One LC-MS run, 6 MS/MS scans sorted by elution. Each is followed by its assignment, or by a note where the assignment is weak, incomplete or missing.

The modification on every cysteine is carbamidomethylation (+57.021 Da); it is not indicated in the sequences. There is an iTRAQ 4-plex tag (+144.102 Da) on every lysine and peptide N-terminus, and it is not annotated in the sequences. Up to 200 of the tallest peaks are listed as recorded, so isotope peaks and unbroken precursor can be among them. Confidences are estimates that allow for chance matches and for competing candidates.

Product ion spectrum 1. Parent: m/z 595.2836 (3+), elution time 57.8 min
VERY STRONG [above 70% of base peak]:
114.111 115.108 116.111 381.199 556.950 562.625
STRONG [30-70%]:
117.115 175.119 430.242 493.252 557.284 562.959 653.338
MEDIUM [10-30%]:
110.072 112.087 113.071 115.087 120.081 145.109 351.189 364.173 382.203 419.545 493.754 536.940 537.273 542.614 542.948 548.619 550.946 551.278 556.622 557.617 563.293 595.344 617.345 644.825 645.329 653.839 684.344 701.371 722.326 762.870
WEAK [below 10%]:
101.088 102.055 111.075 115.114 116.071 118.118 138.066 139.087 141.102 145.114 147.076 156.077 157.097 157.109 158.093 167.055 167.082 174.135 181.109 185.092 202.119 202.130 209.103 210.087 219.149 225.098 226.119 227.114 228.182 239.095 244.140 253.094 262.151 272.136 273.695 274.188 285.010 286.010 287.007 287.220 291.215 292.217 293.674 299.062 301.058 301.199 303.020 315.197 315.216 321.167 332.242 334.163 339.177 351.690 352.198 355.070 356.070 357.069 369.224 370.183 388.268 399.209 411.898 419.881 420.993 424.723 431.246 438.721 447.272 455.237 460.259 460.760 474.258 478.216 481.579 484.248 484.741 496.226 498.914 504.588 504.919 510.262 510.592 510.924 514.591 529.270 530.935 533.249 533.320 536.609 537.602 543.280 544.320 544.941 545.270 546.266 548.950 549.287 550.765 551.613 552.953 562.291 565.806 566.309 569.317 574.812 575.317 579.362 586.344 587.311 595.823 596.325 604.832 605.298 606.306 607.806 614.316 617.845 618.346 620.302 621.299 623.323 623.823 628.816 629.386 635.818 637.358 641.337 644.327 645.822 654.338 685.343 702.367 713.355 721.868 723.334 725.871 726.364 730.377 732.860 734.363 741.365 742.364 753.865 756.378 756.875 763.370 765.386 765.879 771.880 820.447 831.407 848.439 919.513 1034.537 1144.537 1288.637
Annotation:
y1 +R: 175.119
b1 +G: 202.130
b2 +L: 315.216
b3 +D: 430.242
b4 +R: 586.344
b4^2: 293.674
b5 +D: 701.371
b5^2: 351.189
b6 +F: 848.439
b6^2: 424.723
b7^2 +V: 474.258
b8 +S: 1034.537
b10^2 +RD: 653.338
b11^2 +H: 721.868
y1-H2O: 157.109
y1-NH3: 158.093
y2-H3PO4: 244.140
y3-H3PO4: 381.199
y4-H3PO4: 496.226
y6-H3PO4^2: 370.183
y8-H3PO4^2: 493.252
y9-H3PO4^2: 550.765
y10-H3PO4^2: 628.816
b4-NH3: 569.317
b5-NH3: 684.344
b6-NH3: 831.407
b9-NH3^2: 587.311
b10-NH3: 1288.637
b10-H2O^2: 644.327
b10-NH3^2: 644.825
b11-NH3^2: 713.355
b12-H3PO4^2: 756.378
a1: 174.135
a2: 287.220
a6: 820.447
p-H3PO4^3: 562.625
int DH-CO: 225.098
int DH: 253.094
int DR: 272.136
Imm-H: 110.072
Imm-R-NH3: 112.087
Imm-F: 120.081
cleaved tag: 145.109
reporter ion: 114.111
reporter ion: 115.108
reporter ion: 115.114
reporter ion: 116.111
reporter ion: 117.115
Imm-H+i: 111.075
reporter ion+i: 118.118
b5^2+i: 351.690
y3-H3PO4+i: 382.203
b3+i: 431.246
y8-H3PO4^2+i: 493.754
p-H3PO4^3+i: 562.959
p-H3PO4^3+2i: 563.293
b10-NH3^2+i: 645.329
b10^2+i: 653.839
b10^2+2i: 654.338
b5-NH3+i: 685.343
b12-H3PO4^2+i: 756.875
Sequences that fit:
#1 GLDRDFVSRDHS(+79.97)R | 0.99
Chemical formula: C68[13C]3H115N25[15N]O26P
Species: Mus musculus

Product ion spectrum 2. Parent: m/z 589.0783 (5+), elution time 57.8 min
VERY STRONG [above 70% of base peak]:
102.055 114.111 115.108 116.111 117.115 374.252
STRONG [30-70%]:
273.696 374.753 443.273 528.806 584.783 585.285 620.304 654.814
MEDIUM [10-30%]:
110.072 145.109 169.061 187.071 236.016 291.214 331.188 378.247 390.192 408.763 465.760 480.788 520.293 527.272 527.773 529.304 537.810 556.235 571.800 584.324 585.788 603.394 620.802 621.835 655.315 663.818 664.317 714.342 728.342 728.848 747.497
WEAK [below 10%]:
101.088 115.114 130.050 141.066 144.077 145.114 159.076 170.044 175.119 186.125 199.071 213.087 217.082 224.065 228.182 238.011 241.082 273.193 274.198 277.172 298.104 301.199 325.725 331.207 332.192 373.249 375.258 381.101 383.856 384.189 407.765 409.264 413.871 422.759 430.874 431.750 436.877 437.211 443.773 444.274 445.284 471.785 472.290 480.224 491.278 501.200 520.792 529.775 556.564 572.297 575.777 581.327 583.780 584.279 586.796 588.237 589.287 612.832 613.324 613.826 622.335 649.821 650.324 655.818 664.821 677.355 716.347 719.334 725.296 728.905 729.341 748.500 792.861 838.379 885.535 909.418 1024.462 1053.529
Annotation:
y1 +K: 291.214
y2 +S: 378.247
y3^2 +K: 325.725
y4 +P: 747.497
y4^2: 374.252
y7^2 +GSS(+79.97): 529.775
b1 +W: 331.188
b3 +LH: 581.327
b8: 1053.529
b8^2: 527.272
b9^2 +D: 584.783
b9^3: 390.192
b10^2 +A: 620.304
b10^3: 413.871
b11^2 +S: 663.818
b12^2 +E: 728.342
b13^2 +E: 792.861
y5-H3PO4^2: 408.763
y7-H3PO4^2: 480.788
y8-H3PO4^2: 537.810
b9-H2O^2: 575.777
b11-H2O^2: 654.814
b12-H2O^2: 719.334
int AS-H2O: 141.066
int AS: 159.076
int DA: 187.071
int SE-H2O: 199.071
int SE: 217.082
Imm-E: 102.055
Imm-H: 110.072
cleaved tag: 145.109
reporter ion: 114.111
reporter ion: 115.108
reporter ion: 115.114
reporter ion: 116.111
reporter ion: 117.115
b1+i: 332.192
y4^2+i: 374.753
y4^2+2i: 375.258
y5-H3PO4^2+i: 409.264
b8^2+i: 527.773
b9^2+i: 585.285
b9^2+2i: 585.788
b10^2+i: 620.802
b11-H2O^2+i: 655.315
b11-H2O^2+2i: 655.818
b11^2+i: 664.317
b11^2+2i: 664.821
b12^2+i: 728.848
y4+i: 748.500
Sequences that fit:
#1 WLHSGRGDDASEEGQNGSS(+79.97)PKSK | 0.85
#2 another sequence or form | 0.15
Chemical formula: C111[13C]9H190N36[15N]3O45P
Species: Mus musculus

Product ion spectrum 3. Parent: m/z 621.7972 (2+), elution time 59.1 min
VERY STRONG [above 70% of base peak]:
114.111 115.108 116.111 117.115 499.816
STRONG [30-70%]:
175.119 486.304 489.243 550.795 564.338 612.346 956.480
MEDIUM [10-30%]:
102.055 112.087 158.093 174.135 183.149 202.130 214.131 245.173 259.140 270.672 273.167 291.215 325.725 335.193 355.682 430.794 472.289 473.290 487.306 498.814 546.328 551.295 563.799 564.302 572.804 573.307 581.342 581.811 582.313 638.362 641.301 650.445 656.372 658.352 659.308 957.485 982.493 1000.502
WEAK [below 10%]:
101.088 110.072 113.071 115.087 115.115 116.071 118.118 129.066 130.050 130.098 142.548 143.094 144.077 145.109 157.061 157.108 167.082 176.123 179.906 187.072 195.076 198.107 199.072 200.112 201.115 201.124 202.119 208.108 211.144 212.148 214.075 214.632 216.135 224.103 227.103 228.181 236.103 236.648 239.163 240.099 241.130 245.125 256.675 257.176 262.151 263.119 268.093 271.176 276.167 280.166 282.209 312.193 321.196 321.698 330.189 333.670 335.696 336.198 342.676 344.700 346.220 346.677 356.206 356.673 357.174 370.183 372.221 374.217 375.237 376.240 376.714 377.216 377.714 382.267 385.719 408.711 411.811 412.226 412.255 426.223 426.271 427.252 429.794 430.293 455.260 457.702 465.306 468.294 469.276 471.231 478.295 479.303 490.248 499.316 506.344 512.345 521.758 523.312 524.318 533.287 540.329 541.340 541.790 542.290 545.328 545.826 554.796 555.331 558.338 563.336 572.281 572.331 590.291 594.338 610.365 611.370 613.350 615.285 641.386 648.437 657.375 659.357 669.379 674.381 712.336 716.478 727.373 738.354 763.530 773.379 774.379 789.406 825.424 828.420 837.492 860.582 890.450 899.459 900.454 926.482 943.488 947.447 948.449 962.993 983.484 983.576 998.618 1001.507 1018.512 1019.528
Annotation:
y1 +R: 175.119
y2 +T: 276.167
y4 +PL: 486.304
b1 +G: 202.130
b2 +A: 273.167
b3 +T: 374.217
b4 +D: 489.243
b5 +T: 590.291
y1-H2O: 157.108
y1-NH3: 158.093
y2-NH3: 259.140
y3-NH3: 372.221
y4-H2O: 468.294
y4-NH3: 469.276
y5-H3PO4: 555.331
y6-H3PO4: 656.372
y9-H3PO4: 943.488
b3-H2O: 356.206
b4-H2O: 471.231
b5-H2O: 572.281
b6-H3PO4: 659.308
a1: 174.135
a2: 245.173
a3: 346.220
p-H3PO4^2: 572.804
int PLT: 312.193
Imm-R-NH3: 112.087
cleaved tag: 145.109
reporter ion: 114.111
reporter ion: 115.108
reporter ion: 115.115
reporter ion: 116.111
reporter ion: 117.115
reporter ion+i: 118.118
y1+i: 176.123
y4+i: 487.306
b4+i: 490.248
p-H3PO4^2+i: 573.307
y6-H3PO4+i: 657.375
Sequences that fit:
#1 GATDTS(+79.97)PLTR | 0.98
Chemical formula: C45[13C]3H84N14[15N]O21P
Species: Mus musculus

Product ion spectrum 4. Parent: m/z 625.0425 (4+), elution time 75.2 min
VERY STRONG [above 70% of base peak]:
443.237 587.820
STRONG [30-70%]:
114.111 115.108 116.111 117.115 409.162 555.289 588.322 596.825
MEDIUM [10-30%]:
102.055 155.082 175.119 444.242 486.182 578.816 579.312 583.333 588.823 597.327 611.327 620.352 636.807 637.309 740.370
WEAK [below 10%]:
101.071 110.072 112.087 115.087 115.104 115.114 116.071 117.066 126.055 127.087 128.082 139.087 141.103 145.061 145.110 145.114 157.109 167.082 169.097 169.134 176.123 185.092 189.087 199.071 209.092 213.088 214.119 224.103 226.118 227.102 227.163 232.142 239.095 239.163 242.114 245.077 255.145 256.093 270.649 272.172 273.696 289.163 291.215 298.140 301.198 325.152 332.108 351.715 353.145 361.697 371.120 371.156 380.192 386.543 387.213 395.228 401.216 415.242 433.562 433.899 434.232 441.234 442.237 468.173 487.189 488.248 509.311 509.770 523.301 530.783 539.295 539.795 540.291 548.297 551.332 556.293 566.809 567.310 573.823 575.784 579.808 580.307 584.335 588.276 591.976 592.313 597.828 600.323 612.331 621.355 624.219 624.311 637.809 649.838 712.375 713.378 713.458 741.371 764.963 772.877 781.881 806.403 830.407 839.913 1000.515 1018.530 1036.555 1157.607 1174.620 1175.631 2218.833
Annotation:
y1 +R: 175.119
y3 +PE: 401.216
y5 +PG: 555.289
y11^2: 636.807
b1 +S: 232.142
b2 +G: 289.163
b4 +PG: 443.237
b5 +P: 540.291
b6 +A: 611.327
b7 +E: 740.370
y1-H2O: 157.109
y10-H3PO4^2: 539.295
y11-H3PO4^2: 587.820
y15-H3PO4^2: 781.881
y16-H3PO4^2: 830.407
a4: 415.242
a6: 583.333
a7: 712.375
int GS-CO: 117.066
int GP-CO: 127.087
int PA-CO: 141.103
int GS: 145.061
int GP: 155.082
int PA: 169.097
int DP-CO: 185.092
int EP-H2O: 209.092
int DP: 213.088
int PGS-H2O: 224.103
int GPA: 226.118
int EP: 227.102
int PGS: 242.114
int ED: 245.077
int PAE: 298.140
int SED: 332.108
int EPGS: 371.156
int PPLS: 395.228
int PGSED: 486.182
int PPLSR: 551.332
Imm-E: 102.055
Imm-R-NH3: 112.087
cleaved tag: 145.110
reporter ion: 114.111
reporter ion: 115.104
reporter ion: 115.108
reporter ion: 115.114
reporter ion: 116.111
reporter ion: 117.115
y1+i: 176.123
b4+i: 444.242
int PGSED+i: 487.189
y10-H3PO4^2+i: 539.795
y5+i: 556.293
a6+i: 584.335
y11-H3PO4^2+i: 588.322
y11-H3PO4^2+2i: 588.823
b6+i: 612.331
y11^2+i: 637.309
y11^2+2i: 637.809
a7+i: 713.378
b7+i: 741.371
Sequences that fit:
#1 SGPGPAEPGSEDPPLSRS(+79.97)PGPER | 0.85
#2 SGPGPAEPGSEDPPLS(+79.97)RSPGPER | 0.15
Chemical formula: C99[13C]3H162N30[15N]O40P
Species: Mus musculus

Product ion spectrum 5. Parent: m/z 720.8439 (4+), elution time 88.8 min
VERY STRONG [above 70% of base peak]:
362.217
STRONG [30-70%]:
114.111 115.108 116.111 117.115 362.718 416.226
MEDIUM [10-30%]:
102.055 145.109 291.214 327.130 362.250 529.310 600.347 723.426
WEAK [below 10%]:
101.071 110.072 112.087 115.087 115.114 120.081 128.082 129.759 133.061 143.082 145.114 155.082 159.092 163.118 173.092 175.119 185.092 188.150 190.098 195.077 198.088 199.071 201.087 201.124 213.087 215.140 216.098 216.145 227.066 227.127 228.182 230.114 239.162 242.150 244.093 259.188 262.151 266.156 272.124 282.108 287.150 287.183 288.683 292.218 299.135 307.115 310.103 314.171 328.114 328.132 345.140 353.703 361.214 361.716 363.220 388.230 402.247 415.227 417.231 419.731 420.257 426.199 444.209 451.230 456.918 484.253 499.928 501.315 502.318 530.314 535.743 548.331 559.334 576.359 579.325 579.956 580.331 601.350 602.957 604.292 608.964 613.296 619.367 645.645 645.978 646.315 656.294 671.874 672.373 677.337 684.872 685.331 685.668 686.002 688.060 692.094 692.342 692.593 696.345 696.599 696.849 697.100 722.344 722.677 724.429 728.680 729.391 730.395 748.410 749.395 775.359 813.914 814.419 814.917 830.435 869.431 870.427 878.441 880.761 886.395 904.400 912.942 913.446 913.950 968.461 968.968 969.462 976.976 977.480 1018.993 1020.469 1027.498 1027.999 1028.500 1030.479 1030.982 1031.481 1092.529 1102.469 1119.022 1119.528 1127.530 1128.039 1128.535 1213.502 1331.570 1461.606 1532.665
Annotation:
y1 +K: 291.214
y2 +E: 420.257
y3 +R: 576.359
y3^2: 288.683
y4 +F: 723.426
y4^2: 362.217
y5^2 +D: 419.731
y6^2 +E: 484.253
y8^2 +KE: 684.872
y8^3: 456.918
y9^2 +E: 749.395
y9^3: 499.928
y10^2 +E: 813.914
y11^2 +E: 878.441
b1 +A: 216.145
b2 +A: 287.183
b3 +E: 416.226
b4 +L: 529.310
b5 +A: 600.347
b6 +E: 729.391
b7 +T: 830.435
y2-H2O: 402.247
y3-NH3: 559.334
y4-NH3^2: 353.703
y11-H2O^2: 869.431
y12-H3PO4^2: 912.942
y13-H3PO4^2: 976.976
y16-H3PO4^2: 1127.530
b16-H3PO4^2: 1030.479
a1: 188.150
a2: 259.188
a3: 388.230
a4: 501.315
p-H3PO4^4: 696.345
int AE-CO: 173.092
int AE: 201.087
int TQ: 230.114
int AEL: 314.171
int KEED: 646.315
Imm-Q: 101.071
Imm-E: 102.055
Imm-R-NH3: 112.087
Imm-F: 120.081
cleaved tag: 145.109
reporter ion: 114.111
reporter ion: 115.108
reporter ion: 115.114
reporter ion: 116.111
reporter ion: 117.115
y1+i: 292.218
y4^2+i: 362.718
y4^2+2i: 363.220
b3+i: 417.231
a4+i: 502.318
b4+i: 530.314
b5+i: 601.350
p-H3PO4^4+i: 696.599
p-H3PO4^4+2i: 696.849
p-H3PO4^4+3i: 697.100
y4+i: 724.429
b6+i: 730.395
y10^2+i: 814.419
y10^2+2i: 814.917
y12-H3PO4^2+i: 913.446
y12-H3PO4^2+2i: 913.950
b16-H3PO4^2+i: 1030.982
b16-H3PO4^2+2i: 1031.481
y16-H3PO4^2+i: 1128.039
y16-H3PO4^2+2i: 1128.535
Sequences that fit:
#1 AAELAETQS(+79.97)EEEKEEDFREK | 0.95
Chemical formula: C110[13C]9H191N29[15N]3O48P
Species: Mus musculus

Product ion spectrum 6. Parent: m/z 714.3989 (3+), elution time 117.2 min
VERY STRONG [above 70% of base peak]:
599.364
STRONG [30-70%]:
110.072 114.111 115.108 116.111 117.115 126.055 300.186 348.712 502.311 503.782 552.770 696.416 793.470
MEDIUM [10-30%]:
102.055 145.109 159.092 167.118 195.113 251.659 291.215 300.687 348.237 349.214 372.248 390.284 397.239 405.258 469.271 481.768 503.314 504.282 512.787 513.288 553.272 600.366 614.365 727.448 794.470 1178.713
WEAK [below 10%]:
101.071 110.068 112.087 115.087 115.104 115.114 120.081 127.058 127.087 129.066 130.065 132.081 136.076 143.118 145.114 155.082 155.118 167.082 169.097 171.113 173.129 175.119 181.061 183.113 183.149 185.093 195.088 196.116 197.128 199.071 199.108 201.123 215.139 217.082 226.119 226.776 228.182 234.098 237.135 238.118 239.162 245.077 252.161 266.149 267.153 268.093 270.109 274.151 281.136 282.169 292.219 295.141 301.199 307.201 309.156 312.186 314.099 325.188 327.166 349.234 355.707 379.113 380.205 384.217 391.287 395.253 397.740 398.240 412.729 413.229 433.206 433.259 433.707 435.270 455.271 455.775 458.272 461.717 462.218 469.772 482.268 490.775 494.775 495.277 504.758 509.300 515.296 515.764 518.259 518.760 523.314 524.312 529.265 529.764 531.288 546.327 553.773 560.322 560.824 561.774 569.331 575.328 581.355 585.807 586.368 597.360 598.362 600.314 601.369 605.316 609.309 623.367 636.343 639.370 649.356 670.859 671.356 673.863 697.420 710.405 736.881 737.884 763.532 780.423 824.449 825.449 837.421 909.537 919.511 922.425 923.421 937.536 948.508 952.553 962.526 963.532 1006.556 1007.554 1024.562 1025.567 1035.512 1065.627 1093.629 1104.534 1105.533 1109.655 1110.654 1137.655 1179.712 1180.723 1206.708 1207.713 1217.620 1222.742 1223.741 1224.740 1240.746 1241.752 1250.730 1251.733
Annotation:
y1 +K: 291.215
y2 +G: 348.237
y3 +G: 405.258
y4 +P: 502.311
y4^2: 251.659
y5 +P: 599.364
y5^2: 300.186
y6 +P: 696.416
y6^2: 348.712
y7 +P: 793.470
y7^2: 397.239
b2 +AR: 372.248
b7^2: 433.206
b8 +G: 922.425
b8^2: 461.717
b9 +L: 1035.512
b9^2: 518.259
b10^2 +S: 561.774
b5-H3PO4: 639.370
b6-H3PO4: 710.405
b6-H3PO4^2: 355.707
b7-H3PO4^2: 384.217
b8-H3PO4: 824.449
b8-H3PO4^2: 412.729
b9-H3PO4: 937.536
b9-H3PO4^2: 469.271
b10-H3PO4: 1024.562
b10-H2O: 1104.534
b10-H3PO4^2: 512.787
b10-H2O^2: 552.770
b11-H3PO4: 1137.655
b11-H2O: 1217.620
b11-H3PO4^2: 569.331
b11-H2O^2: 609.309
b12-H3PO4: 1250.730
int AG-CO: 101.071
int PG-CO: 127.087
int AG: 129.066
int GL-CO: 143.118
int PG: 155.082
int PP-CO: 167.118
int GL: 171.113
int LS-CO: 173.129
int LS-H2O: 183.113
int PP: 195.113
int PT: 199.108
int LS: 201.123
int PPGG: 309.156
Imm-R-NH3: 112.087
cleaved tag: 145.109
reporter ion: 114.111
reporter ion: 115.104
reporter ion: 115.108
reporter ion: 115.114
reporter ion: 116.111
reporter ion: 117.115
int PP+i: 196.116
y4^2+i: 252.161
y1+i: 292.219
y5^2+i: 300.687
y6^2+i: 349.214
y7^2+i: 397.740
y7^2+2i: 398.240
b8-H3PO4^2+i: 413.229
b7^2+i: 433.707
b8^2+i: 462.218
b9-H3PO4^2+i: 469.772
y4+i: 503.314
b10-H3PO4^2+i: 513.288
b9^2+i: 518.760
b10-H2O^2+i: 553.272
b10-H2O^2+2i: 553.773
y5+i: 600.366
y5+2i: 601.369
y6+i: 697.420
y7+i: 794.470
b8-H3PO4+i: 825.449
b8+i: 923.421
b10-H3PO4+i: 1025.567
b10-H2O+i: 1105.533
b12-H3PO4+i: 1251.733
Sequences that fit:
#1 ARPTS(+79.97)AGGLSLLPPPPGGK | 0.75
#2 ARPT(+79.97)SAGGLSLLPPPPGGK | 0.25
Species: Mus musculus

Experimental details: Source organism: Mus musculus. Sample details: material: primary astrocytes; extract: singly phosphorylated peptides; fraction: 2. The protease here was trypsin. Acquisition was done on Q Exactive.